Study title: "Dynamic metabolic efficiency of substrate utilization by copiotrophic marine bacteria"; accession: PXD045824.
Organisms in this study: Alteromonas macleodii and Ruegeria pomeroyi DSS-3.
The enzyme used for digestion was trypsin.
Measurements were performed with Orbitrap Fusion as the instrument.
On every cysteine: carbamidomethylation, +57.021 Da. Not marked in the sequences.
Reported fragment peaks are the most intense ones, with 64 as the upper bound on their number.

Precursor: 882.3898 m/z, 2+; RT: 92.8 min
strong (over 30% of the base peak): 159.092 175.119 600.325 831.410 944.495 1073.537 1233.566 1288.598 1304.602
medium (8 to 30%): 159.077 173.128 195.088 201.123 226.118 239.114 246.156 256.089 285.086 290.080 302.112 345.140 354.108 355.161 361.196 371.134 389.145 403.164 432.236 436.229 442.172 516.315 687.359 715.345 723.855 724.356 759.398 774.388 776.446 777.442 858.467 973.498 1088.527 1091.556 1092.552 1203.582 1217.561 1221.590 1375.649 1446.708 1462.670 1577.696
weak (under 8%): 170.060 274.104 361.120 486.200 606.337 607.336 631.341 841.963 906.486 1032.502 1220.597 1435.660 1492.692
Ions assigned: y(1) at 175.119 | y(2) at 361.196 | y(3) at 432.236 | y(5) at 600.325 | y(6) at 687.359 | y(7) at 774.388 | y(8) at 831.410 | y(9) at 944.495 | y(10) at 1073.537 | y(11) at 1233.566 | y(12) at 1304.602 | y(13) at 1375.649 | y(14) at 1462.670 | y(15) at 1577.696 | b(2) at 302.112 | b(3) at 389.145 | b(3)-H2O at 371.134 | b(4)-H2O at 442.172 | SA internal at 159.077 | DSA internal at 274.104 | CE internal at 290.080 | DSAA internal at 345.140 | ACE internal at 361.120 | CEL internal at 403.164 | imm W at 159.092
Putative peptide: WDSAACELGSSPAAWR, very strong
Elemental formula: C76H110N22O25S
Calculated mass: 1762.7733 Da
Precursor mass error: -4.7 ppm
Bond coverage: 14 of 15
Protein match: CaiB/BaiF family protein (SPO0264, Q5LX44)
Measured neutral mass: 1762.765 Da